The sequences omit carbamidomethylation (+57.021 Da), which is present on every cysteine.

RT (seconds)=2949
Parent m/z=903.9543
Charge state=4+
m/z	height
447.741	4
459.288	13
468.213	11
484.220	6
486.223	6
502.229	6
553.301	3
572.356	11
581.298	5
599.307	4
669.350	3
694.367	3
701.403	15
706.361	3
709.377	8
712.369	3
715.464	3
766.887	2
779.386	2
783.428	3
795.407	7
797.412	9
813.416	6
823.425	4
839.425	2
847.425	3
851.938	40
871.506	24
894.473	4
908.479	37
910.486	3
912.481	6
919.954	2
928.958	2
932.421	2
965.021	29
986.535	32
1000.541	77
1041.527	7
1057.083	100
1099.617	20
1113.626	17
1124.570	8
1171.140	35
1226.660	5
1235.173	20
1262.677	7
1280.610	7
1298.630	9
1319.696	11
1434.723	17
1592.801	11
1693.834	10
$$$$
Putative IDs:
- QSQSAPLTVEEQIMTIYTGTN[Deamidated]GYLDGLEIGQVR (very strong, 98%)
Mods: deamidation on N21 | Calculated monoisotopic mass: 3611.7665 Da | Precursor mass error: +6.0 ppm | Explained intensity: 34% | Backbone bonds with an ion: 17 of 32 | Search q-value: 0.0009 | Protein: ATP synthase subunit alpha, chloroplastic (atpA, P56757) | Precursor neutral mass: 3611.788 Da
Annotation: y9 (986.535) | y8 (871.506) | y10 (1099.617) | y13 (1434.723) | y6 (701.403) | y5 (572.356) | y15 (1592.801) | y12 (1319.696) | y16 (1693.834) | b12 (1298.630) | b8-H2O (795.407) | b10 (1041.527) | y11 (1262.677) | b12-H2O (1280.610) | b5-H2O (484.220) | b5 (502.229) | b8 (813.416) | b9 (912.481) | internal-VEEQ (486.223) | b9-H2O (894.473) | b7-H2O (694.367) | internal-PLTVEE (669.350) | y16 2+ (847.425) | b7 (712.369) | y17 2+ (928.958) | y17-H2O 2+ (919.954)

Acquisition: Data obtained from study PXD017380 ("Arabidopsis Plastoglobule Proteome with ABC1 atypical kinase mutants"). The sample was prepared from Arabidopsis thaliana. Recorded for this sample: strain: Col-0; time: 2.5 weeks growth; medium: soil, 16 hour photoperiod. Protein digestion was performed with trypsin. Source instrument: Q Exactive.